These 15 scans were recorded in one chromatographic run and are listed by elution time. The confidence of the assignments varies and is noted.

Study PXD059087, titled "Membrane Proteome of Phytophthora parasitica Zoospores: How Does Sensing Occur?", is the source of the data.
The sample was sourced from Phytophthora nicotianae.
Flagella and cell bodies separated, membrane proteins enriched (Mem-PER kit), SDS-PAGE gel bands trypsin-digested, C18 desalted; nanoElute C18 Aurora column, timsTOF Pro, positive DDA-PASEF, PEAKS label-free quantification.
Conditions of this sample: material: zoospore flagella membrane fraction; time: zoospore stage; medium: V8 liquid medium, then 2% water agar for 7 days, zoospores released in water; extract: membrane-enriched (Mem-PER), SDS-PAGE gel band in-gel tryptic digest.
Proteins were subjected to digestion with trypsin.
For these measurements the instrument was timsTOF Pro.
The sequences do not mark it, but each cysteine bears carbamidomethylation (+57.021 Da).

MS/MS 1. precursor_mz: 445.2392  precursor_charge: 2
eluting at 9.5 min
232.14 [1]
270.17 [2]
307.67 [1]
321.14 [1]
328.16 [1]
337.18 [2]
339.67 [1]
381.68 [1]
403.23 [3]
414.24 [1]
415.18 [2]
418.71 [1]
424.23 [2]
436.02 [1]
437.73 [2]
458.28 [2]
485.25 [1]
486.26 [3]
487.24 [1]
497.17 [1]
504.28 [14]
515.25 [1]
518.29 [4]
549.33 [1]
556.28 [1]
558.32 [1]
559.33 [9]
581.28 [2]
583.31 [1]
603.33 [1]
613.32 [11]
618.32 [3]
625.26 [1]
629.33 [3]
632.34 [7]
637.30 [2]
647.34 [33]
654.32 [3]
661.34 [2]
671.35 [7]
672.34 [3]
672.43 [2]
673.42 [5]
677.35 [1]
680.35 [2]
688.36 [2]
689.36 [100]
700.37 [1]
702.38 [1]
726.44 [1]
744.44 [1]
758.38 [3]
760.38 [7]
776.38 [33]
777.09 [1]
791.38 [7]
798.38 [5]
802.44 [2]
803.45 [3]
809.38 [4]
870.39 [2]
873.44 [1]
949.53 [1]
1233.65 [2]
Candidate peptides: {"SLGQTIDR": "85%"}
Precursor neutral mass: 888.464 Da
Annotation:
* 307.67 = y5-H2O++
* 403.23 = y3+
* 486.26 = y4-H2O+
* 487.24 = b5+
* 504.28 = y4+
* 583.31 = b6-NH3+
* 632.34 = y5+
* 671.35 = y6-H2O+
* 672.34 = y6-NH3+
* 689.36 = y6+
* 802.44 = y7+

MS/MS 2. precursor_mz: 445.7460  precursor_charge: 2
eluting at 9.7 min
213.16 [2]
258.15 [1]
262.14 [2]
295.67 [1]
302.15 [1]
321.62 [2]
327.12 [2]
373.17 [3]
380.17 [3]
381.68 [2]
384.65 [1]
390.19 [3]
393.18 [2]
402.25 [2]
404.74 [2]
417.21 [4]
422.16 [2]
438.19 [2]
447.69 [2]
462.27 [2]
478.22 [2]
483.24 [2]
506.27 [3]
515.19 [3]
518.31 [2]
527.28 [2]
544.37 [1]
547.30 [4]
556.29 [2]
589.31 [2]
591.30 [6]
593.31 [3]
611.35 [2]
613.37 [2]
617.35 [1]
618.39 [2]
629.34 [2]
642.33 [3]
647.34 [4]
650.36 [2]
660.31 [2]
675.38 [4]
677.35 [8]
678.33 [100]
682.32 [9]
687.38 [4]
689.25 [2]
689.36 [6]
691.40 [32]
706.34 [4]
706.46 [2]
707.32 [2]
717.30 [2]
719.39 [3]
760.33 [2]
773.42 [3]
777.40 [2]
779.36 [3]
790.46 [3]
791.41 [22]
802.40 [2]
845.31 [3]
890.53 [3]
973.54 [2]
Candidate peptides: {"LVSTVEDK": "55%"}
Precursor neutral mass: 889.477 Da
Annotation:
* 213.16 = b2+
* 262.14 = y2+
* 373.17 = y3-H2O+
* 591.30 = y5+
* 611.35 = b6-H2O+
* 678.33 = y6+
* 777.40 = y7+

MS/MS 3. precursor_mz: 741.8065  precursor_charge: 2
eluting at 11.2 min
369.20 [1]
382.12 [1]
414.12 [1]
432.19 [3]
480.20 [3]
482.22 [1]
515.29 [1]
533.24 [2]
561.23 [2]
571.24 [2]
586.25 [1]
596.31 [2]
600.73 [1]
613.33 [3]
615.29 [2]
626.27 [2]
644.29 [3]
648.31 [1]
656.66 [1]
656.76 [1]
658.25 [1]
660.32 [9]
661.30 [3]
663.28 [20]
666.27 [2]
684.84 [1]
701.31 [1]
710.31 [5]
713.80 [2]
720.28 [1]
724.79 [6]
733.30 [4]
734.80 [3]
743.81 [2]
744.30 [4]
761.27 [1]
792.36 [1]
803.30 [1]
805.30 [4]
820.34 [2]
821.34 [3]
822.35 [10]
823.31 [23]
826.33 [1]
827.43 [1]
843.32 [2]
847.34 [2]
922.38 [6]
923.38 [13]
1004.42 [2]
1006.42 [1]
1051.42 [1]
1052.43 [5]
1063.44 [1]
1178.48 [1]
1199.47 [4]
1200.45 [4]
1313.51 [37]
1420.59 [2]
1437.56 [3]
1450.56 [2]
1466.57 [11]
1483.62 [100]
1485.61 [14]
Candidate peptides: {"GLNM(ox)EVCPSGDCK": "99%"}
Precursor neutral mass: 1481.598 Da
Annotation:
* 432.19 = b4+
* 533.24 = a5+
* 561.23 = b5+
* 656.76 = y11++
* 663.28 = y6+
* 733.30 = precursor-NH3++
* 803.30 = b7-NH3+
* 805.30 = y7-H2O+
* 820.34 = b7+
* 823.31 = y7+
* 922.38 = y8+
* 1004.42 = b9+
* 1051.42 = y9+

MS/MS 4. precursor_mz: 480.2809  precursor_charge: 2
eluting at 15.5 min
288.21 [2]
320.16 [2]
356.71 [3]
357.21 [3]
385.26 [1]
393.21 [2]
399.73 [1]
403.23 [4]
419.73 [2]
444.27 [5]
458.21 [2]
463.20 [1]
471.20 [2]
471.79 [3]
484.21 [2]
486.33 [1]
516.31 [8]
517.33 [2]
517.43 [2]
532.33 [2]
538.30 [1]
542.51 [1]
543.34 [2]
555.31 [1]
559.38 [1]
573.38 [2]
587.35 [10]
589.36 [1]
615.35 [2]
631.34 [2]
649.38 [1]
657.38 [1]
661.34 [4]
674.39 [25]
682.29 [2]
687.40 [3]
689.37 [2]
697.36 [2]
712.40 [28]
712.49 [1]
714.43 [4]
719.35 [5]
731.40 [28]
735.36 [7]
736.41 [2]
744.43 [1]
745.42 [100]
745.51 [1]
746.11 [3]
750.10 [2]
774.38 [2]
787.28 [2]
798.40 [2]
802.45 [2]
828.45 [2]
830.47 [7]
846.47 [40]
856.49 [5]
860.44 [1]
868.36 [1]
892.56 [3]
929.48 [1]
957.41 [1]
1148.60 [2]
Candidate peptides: no confident match
Precursor neutral mass: 958.547 Da

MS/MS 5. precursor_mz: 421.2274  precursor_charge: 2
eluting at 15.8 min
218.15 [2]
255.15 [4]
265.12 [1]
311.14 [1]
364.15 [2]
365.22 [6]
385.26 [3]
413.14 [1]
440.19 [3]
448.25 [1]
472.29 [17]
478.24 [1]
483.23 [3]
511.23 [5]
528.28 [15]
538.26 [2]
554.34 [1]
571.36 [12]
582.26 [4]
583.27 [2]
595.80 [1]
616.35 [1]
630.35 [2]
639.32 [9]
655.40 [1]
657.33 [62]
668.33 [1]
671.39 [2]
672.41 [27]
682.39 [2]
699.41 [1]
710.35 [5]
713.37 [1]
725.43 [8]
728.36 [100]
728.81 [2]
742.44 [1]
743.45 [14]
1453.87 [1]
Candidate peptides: {"LAEYFAK": "95%"}
Precursor neutral mass: 840.440 Da
Annotation:
* 218.15 = y2+
* 311.14 = internal YF
* 364.15 = internal AEY
* 365.22 = y3+
* 440.19 = internal EYF
* 511.23 = internal AEYF
* 528.28 = y4+
* 639.32 = y5-H2O+
* 657.33 = y5+
* 710.35 = y6-H2O+
* 728.36 = y6+
Likely interfering peptide: VATVSLPR (2+), giving y3+ 385.26, y4+ 472.29, y5+ 571.36, y6+ 672.41, y7+ 743.45

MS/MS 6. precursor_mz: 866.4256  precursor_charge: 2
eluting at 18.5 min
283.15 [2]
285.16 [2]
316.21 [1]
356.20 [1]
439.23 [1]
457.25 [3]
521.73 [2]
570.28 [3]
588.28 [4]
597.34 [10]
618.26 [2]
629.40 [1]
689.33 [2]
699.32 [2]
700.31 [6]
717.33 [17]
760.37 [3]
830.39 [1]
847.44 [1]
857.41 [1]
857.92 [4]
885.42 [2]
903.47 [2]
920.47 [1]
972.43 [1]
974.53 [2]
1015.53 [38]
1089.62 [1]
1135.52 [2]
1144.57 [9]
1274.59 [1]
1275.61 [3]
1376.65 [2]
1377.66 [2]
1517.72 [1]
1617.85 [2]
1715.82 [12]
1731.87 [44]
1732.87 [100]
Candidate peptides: {"VNAATMEPASYPANPAK": "90%"}
Precursor neutral mass: 1730.837 Da
Annotation:
* 285.16 = b3+
* 356.20 = b4+
* 439.23 = b5-H2O+
* 457.25 = b5+
* 570.28 = b6-H2O+
* 588.28 = b6+
* 597.34 = y6+
* 689.33 = a7+
* 699.32 = b7-H2O+
* 700.31 = b7-NH3+
* 717.33 = b7+
* 847.44 = y8+
* 857.41 = precursor-H2O++
* 857.92 = precursor-NH3++
* 885.42 = b9+
* 1015.53 = y10+
* 1135.52 = b11+
* 1144.57 = y11+
* 1275.61 = y12+
* 1376.65 = y13+
* 1377.66 = y13+ iso1
Likely interfering peptide: DKTDALDAAGNTTAAIGK (2+), giving b8+ 830.39, y11+ 974.53, b13+ 1274.59, y17+ 1617.85

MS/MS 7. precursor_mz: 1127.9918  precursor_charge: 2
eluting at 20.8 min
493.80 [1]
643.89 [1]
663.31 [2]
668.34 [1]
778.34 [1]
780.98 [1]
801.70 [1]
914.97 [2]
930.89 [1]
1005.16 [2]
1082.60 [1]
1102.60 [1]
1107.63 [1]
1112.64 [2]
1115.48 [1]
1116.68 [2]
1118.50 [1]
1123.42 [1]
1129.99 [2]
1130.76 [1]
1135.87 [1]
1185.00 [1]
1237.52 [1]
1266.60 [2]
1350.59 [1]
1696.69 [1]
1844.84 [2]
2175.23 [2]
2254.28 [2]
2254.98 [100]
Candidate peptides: {"VTGDNGESEM(ox)SILQDSTGADGR": "60%"}
Precursor neutral mass: 2253.969 Da
Annotation:
* 663.31 = y7+
* 778.34 = y8+
* 1123.42 = b11+
* 2254.98 = precursor+

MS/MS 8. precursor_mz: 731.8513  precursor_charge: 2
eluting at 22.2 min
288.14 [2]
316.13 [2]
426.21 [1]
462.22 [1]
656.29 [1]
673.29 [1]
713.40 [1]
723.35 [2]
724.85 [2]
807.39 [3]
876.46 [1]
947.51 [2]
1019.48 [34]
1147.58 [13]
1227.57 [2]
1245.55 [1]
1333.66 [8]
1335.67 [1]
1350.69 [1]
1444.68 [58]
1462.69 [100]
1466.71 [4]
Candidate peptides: {"EWKPDMTLDEAK": "99%"}
Precursor neutral mass: 1461.688 Da
Annotation:
* 316.13 = b2+
* 426.21 = b3-H2O+
* 462.22 = y4+
* 673.29 = internal PDMTLD
* 723.35 = precursor-NH3++
* 807.39 = y7+
* 1019.48 = y9+
* 1147.58 = y10+
* 1245.55 = b10+
* 1333.66 = y11+
* 1462.69 = precursor+

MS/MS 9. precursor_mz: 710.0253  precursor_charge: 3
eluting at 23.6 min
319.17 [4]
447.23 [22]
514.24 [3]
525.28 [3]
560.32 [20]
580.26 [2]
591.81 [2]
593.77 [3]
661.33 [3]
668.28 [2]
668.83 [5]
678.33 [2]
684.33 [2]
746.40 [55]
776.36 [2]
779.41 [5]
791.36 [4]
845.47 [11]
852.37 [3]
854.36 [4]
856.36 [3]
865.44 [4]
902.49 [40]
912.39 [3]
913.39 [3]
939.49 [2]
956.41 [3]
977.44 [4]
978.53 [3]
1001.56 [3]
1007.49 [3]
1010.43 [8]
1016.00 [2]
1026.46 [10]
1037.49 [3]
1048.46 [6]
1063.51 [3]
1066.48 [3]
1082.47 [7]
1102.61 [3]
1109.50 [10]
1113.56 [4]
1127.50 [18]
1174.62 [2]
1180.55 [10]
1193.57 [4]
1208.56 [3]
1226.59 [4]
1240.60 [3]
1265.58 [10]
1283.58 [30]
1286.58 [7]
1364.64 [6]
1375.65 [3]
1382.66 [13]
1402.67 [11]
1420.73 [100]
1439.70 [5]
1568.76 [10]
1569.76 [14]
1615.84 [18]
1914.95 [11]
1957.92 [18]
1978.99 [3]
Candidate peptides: {"VASEGSHGETATVGVWIGAGSR": "90%"}
Precursor neutral mass: 2127.054 Da
Annotation:
* 319.17 = y3+
* 447.23 = y5+
* 560.32 = y6+
* 746.40 = y7+
* 845.47 = y8+
* 854.36 = b9+
* 902.49 = y9+
* 1001.56 = y10+
* 1026.46 = b11+
* 1102.61 = y11+
* 1109.50 = b12-H2O+
* 1127.50 = b12+
* 1208.56 = b13-H2O+
* 1226.59 = b13+
* 1265.58 = b14-H2O+
* 1283.58 = b14+
* 1364.64 = b15-H2O+
* 1382.66 = b15+
* 1568.76 = b16+
* 1569.76 = b16+ iso1

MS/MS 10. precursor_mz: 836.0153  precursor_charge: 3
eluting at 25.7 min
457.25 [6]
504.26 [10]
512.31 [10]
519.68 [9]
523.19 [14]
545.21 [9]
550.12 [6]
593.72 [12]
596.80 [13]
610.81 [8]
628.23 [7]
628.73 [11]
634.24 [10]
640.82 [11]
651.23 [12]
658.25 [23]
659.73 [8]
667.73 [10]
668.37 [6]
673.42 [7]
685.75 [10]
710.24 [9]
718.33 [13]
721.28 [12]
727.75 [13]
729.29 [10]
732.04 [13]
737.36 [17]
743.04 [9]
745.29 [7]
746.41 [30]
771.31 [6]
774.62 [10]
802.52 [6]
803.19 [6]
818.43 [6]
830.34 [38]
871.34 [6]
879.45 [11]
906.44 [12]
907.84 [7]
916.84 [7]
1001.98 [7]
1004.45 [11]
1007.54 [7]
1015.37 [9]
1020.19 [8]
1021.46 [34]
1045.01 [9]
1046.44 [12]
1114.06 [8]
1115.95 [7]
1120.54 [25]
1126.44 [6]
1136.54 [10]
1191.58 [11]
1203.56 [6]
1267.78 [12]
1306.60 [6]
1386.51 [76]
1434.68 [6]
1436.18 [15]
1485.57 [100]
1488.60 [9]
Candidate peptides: {"NADMHEDMQQDAVDCASQALEK": "90%"}
Precursor neutral mass: 2505.024 Da
Annotation:
* 658.25 = b11++
* 746.41 = y7+
* 830.34 = precursor-NH3+++
* 906.44 = y8+
* 907.84 = b16-NH3++
* 1004.45 = y9-NH3+
* 1015.37 = b18-NH3++
* 1021.46 = y9+
* 1115.95 = b20++
* 1120.54 = y10+
* 1191.58 = y11+
* 1306.60 = y12+
* 1386.51 = b12+
* 1434.68 = y13+
* 1485.57 = b13+

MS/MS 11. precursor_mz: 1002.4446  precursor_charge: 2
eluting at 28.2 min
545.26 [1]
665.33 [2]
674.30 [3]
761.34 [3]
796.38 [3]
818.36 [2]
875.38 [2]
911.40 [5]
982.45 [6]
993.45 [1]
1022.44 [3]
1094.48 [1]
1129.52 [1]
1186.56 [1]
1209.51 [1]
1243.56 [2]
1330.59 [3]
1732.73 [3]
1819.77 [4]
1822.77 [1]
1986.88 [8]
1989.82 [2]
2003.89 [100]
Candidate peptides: {"LASASDESGGFADMQQFSR": "99%"}
Precursor neutral mass: 2002.875 Da
Annotation:
* 545.26 = b6+
* 665.33 = y5+
* 674.30 = b7+
* 761.34 = b8+
* 796.38 = y6+
* 818.36 = b9+
* 875.38 = b10+
* 911.40 = y7+
* 982.45 = y8+
* 993.45 = precursor-H2O++
* 1022.44 = b11+
* 1129.52 = y9+
* 1243.56 = y11+
* 1330.59 = y12+
* 1732.73 = y16+
* 1819.77 = y17+
* 2003.89 = precursor+

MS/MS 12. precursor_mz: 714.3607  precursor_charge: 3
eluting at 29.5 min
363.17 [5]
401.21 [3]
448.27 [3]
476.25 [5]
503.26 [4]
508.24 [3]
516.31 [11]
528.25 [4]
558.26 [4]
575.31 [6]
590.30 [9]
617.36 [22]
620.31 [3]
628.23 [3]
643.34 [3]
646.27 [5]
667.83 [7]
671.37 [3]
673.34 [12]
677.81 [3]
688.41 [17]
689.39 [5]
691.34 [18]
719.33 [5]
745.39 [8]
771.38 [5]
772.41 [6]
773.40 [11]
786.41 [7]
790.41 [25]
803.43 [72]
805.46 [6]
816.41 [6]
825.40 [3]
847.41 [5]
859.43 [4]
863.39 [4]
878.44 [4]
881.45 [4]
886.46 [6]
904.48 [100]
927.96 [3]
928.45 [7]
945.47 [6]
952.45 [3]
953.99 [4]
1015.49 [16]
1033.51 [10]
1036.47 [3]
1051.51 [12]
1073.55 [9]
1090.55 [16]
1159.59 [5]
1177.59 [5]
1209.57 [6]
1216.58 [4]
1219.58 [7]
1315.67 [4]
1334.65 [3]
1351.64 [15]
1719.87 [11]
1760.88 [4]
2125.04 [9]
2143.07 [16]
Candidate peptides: {"YAQLNTVSSSWTDATLQQK": "99%"}
Precursor neutral mass: 2140.060 Da
Annotation:
* 363.17 = b3+
* 476.25 = b4+
* 516.31 = y4+
* 590.30 = b5+
* 617.36 = y5+
* 667.83 = y12-NH3++
* 671.37 = y6-NH3+
* 673.34 = b6-H2O+
* 688.41 = y6+
* 691.34 = b6+
* 772.41 = b7-H2O+
* 786.41 = y7-NH3+
* 790.41 = b7+
* 803.43 = y7+
* 859.43 = b8-H2O+
* 881.45 = y16-NH3++
* 886.46 = y8-H2O+
* 904.48 = y8+
* 945.47 = y17-NH3++
* 953.99 = y17++
* 1033.51 = b10-H2O+
* 1051.51 = b10+
* 1073.55 = y9-NH3+
* 1090.55 = y9+
* 1159.59 = y10-H2O+
* 1177.59 = y10+
* 1219.58 = b11-H2O+
* 1334.65 = y12-NH3+
* 1351.64 = y12+
* 1760.88 = y16-H2O+

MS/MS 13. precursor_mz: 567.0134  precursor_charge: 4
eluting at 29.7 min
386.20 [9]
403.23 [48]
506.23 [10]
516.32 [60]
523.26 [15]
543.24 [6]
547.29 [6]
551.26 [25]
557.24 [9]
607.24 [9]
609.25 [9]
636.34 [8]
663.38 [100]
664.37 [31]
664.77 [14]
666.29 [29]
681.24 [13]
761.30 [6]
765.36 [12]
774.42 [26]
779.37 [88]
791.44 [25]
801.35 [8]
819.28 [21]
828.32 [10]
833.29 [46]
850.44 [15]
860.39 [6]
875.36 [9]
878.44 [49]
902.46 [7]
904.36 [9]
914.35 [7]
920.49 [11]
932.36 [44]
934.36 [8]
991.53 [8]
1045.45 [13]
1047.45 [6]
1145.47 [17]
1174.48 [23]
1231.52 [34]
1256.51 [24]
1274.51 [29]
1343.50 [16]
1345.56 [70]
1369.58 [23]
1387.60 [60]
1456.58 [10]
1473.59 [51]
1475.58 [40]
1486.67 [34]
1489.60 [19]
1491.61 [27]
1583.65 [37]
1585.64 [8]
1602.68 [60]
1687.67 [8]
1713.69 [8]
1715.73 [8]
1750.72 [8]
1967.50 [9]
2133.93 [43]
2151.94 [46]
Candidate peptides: no reliable match
Precursor neutral mass: 2264.024 Da

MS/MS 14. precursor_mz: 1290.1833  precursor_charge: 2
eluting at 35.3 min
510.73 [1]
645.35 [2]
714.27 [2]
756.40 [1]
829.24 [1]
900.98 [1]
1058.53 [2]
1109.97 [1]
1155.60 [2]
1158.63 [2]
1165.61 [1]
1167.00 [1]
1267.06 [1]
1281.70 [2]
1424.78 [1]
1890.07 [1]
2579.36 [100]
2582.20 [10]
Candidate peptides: {"TDAGLVQAISAQPVAVGVAADNPTWK": "60%"}
Precursor neutral mass: 2578.352 Da
Annotation:
* 756.40 = b8+
* 1058.53 = y10+
* 1155.60 = b12+
* 1424.78 = y14+

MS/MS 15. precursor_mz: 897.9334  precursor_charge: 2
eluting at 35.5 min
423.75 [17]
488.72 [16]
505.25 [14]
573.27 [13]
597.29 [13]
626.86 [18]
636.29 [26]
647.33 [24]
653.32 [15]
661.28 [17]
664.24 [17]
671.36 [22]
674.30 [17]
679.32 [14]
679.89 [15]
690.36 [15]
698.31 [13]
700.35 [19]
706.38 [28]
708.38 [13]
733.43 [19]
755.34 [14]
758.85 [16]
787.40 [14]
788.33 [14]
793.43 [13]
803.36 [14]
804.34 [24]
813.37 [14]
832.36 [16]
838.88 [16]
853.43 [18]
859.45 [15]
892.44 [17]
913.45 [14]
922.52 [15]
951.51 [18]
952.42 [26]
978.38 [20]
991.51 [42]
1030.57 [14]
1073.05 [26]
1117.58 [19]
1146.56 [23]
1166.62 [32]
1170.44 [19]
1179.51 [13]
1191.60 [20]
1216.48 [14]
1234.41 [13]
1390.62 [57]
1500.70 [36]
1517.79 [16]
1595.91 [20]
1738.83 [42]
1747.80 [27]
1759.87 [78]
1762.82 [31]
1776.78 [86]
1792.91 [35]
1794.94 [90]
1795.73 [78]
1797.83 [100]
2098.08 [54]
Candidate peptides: no confident match
Precursor neutral mass: 1793.852 Da